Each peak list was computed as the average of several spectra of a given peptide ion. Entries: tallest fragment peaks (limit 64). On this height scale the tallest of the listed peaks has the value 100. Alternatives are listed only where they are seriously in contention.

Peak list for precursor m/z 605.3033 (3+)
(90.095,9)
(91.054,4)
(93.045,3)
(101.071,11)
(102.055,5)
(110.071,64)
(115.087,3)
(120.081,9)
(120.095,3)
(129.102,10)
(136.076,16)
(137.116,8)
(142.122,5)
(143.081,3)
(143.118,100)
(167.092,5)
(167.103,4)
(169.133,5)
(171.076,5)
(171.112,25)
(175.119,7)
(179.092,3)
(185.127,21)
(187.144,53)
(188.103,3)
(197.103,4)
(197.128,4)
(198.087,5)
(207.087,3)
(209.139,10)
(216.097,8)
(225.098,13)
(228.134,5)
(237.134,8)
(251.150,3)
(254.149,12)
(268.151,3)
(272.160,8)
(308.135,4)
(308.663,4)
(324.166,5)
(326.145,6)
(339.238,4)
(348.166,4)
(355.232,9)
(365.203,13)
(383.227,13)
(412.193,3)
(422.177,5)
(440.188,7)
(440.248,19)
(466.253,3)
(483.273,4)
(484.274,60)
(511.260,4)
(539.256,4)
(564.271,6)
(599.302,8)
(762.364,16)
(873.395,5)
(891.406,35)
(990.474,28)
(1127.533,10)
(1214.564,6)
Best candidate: GITINTSHVEYDTPTR[Label:13C(6)15N(4)] (very high, 99%)
Elemental formula: C71[13C]6H122N18[15N]4O28
Monoisotopic mass: 1812.8882 Da
Share of listed intensity explained: 69%
Cleavages seen: 11 of 15
Fragment assignments: 102.055 [immonium E], 110.071 [immonium H], 136.076 [immonium Y], 143.118 [a2], 171.112 [b2], 185.127 [y1], 188.103 [internal NT-CO], 197.103 [internal SH-CO], 198.087 [internal NT-H2O], 207.087 [internal SH-H2O], 209.139 [internal HV-CO], 216.097 [internal NT], 225.098 [internal SH], 228.134 [internal IN], 237.134 [internal HV], 254.149 [b3-H2O], 272.160 [b3], 308.135 [internal TSH-H2O], 324.166 [internal SHV], 326.145 [internal TSH], 383.227 [y3], 440.188 [internal NTSH], 484.274 [y4], 564.271 [y9++], 599.302 [y5], 762.364 [y6], 873.395 [y7-H2O], 891.406 [y7], 990.474 [y8], 1127.533 [y9], 1214.564 [y10]

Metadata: The sample was taken from Escherichia coli. Fragmentation type: HCD.